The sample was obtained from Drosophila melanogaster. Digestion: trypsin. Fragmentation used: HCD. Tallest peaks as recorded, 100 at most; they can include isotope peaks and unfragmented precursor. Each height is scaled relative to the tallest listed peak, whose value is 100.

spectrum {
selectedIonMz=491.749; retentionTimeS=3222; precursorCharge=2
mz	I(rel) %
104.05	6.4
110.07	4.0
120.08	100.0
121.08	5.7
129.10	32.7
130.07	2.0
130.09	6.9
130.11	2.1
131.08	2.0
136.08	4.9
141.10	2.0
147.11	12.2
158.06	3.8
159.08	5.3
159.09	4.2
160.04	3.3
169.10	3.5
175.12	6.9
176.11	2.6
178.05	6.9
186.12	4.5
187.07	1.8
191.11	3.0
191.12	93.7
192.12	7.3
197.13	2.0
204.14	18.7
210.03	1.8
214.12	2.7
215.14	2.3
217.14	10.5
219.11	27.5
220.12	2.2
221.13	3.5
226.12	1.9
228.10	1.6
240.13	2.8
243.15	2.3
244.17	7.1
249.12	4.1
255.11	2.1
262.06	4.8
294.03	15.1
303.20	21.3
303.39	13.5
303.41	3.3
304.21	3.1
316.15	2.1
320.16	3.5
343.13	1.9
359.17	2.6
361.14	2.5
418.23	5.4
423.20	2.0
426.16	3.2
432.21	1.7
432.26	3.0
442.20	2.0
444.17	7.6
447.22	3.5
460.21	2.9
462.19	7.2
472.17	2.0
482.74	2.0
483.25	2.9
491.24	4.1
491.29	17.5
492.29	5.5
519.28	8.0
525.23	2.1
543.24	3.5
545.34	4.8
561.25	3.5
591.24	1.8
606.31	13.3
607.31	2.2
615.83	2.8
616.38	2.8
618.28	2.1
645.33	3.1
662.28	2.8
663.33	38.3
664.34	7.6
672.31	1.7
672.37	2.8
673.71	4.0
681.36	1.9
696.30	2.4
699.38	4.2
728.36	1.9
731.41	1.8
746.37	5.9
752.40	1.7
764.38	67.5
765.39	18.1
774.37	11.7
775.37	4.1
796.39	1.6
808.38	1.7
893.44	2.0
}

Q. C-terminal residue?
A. Lysine (K)

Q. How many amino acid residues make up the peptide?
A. Length: 10 residues.

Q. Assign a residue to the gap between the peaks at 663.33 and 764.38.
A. The peaks are 101.05 apart, matching threonine (T) with residue mass 101.05.

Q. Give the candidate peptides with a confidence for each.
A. AFTGSTDVGK - almost certain

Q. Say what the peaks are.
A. 120.08 [imm(F)] | 191.12 [a2] | 764.38 [y8] | 663.33 [y7] | 129.10 [y1-H2O] | 219.11 [b2] | 303.20 [y3] | 204.14 [y2] | 765.39 [y8+i] | 606.31 [y6] | 147.11 [y1] | 519.28 [y5] | 664.34 [y7+i] | 192.12 [a2+i] | 130.09 [y1-NH3] | 746.37 [y8-H2O] | 121.08 [imm(F)+i] | 418.23 [y4] | 159.08 [internal TG] | 186.12 [y2-H2O] | 249.12 [internal FT] | 447.22 [y9-H2O^2] | 221.13 [internal FT-CO] | 320.16 [b3] | 304.21 [y3+i] | 645.33 [y7-H2O] | 662.28 [b7-H2O] | 359.17 [b4-H2O] | 361.14 [internal GSTD] | 607.31 [y6+i] | 220.12 [b2+i] | 316.15 [internal TDV] | 130.11 [y1-H2O+i] | 893.44 [y9-H2O] | 482.74 [precursor-H2O^2] | 131.08 [internal TG-CO]

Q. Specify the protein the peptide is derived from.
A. aldehyde dehydrogenase (NAD(+)) (Q4QPQ0), residues 304 to 313 (other genes whose proteins hold it: 1).

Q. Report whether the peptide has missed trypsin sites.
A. Missed cleavages: none.

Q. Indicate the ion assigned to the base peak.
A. m/z: 120.08 | Ion: imm(F) | Description: the immonium ion of phenylalanine

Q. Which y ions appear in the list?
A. y1, y2, y3, y4, y5, y6, y7 and y8.